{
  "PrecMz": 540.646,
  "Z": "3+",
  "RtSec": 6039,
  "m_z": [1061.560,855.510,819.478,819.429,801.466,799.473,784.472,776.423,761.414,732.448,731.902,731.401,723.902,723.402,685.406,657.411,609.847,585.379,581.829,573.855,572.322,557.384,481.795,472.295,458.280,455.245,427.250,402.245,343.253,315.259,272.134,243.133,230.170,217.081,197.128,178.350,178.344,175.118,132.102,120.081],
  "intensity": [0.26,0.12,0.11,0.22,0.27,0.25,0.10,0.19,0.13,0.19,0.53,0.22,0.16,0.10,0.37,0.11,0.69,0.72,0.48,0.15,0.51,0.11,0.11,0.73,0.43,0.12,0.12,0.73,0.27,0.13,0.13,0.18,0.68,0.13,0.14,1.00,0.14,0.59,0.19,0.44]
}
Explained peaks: none
Possible peptides: not identified
Observed mass: 1618.916 Da

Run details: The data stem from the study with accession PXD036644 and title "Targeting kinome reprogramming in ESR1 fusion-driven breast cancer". The study covers Homo sapiens and Mus musculus. Cleaved with trypsin. Fragmentation by HCD; spectra measured on LTQ Orbitrap.